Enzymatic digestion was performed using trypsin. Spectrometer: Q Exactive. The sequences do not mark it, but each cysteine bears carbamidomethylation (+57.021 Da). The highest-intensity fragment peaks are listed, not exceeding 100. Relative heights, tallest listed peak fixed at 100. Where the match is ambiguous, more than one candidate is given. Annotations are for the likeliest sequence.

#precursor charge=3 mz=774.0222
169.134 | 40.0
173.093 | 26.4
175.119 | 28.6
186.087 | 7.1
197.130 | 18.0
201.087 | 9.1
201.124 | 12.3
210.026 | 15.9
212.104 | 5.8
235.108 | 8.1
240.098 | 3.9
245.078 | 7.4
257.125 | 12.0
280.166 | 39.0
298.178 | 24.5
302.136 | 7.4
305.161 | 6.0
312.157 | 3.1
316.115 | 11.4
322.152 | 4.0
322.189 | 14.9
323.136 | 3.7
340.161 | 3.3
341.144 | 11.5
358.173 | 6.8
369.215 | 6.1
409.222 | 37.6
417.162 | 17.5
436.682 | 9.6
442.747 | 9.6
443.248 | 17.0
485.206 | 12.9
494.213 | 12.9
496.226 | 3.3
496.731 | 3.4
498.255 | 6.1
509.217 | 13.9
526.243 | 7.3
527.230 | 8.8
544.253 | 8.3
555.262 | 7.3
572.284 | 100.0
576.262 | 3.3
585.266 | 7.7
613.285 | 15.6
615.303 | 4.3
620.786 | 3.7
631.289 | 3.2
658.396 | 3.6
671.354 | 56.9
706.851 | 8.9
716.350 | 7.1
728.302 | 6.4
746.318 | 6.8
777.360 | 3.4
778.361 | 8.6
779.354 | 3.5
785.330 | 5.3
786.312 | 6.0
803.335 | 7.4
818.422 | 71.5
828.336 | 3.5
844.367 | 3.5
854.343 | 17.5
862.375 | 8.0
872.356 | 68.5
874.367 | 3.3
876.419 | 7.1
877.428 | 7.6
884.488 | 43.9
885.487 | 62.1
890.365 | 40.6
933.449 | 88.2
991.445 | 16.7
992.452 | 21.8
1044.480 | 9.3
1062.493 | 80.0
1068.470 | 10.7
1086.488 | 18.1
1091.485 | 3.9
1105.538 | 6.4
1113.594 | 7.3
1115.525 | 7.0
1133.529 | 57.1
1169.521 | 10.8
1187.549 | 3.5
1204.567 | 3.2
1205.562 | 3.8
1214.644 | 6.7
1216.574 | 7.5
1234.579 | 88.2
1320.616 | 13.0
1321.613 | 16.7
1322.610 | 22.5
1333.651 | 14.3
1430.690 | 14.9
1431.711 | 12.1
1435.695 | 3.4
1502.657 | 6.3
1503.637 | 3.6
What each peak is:
169.134  internal-PV-CO
173.093  internal-AT
175.119  y1+
186.087  b2+
197.130  internal-PV
201.087  internal-AE
201.124  internal-VT
235.108  internal-SF
240.098  b3-NH3+
245.078  internal-ED
257.125  b3+
280.166  internal-PVT-H2O
298.178  internal-PVT
302.136  internal-TAE
305.161  y2-NH3+
316.115  internal-AED
322.189  y2+
340.161  b4-H2O+
341.144  b4-NH3+
358.173  b4+
369.215  internal-PVTA
409.222  y3+
417.162  internal-TAED
498.255  internal-PVTAE
526.243  b5-H2O+
527.230  b5-NH3+
544.253  b5+
555.262  y4-NH3+
572.284  y4+
613.285  internal-PVTAED
631.289  b6+
671.354  y5+
706.851  y12-H2O++
728.302  b7-H2O+
746.318  b7+
785.330  b8-H2O+
786.312  b8-NH3+
803.335  b8+
818.422  y6+
862.375  a9+
872.356  b9-H2O+
890.365  b9+
933.449  y7+
1044.480  y8-H2O+
1062.493  y8+
1068.470  b11-H2O+
1086.488  b11+
1115.525  y9-H2O+
1133.529  y9+
1169.521  b12-H2O+
1216.574  y10-H2O+
1234.579  y10+
1333.651  y11+
1430.690  y12+
1502.657  b15+
Ranking:
  QGATWSDGSPVTAEDFVYSFR (confidence 99%)
Monoisotopic mass: 2319.0444 Da | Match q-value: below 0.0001 | Measured neutral mass: 2319.045 Da | Residues the ladder does not order: Q1-G2
Apparently also in the isolation window: GIRDGDYVDLTDIPEEQLLR (3+, m/z 773.06): b7+ 777.360, b8+ 876.419, y7+ 884.488, b9+ 991.445, b12+ 1320.616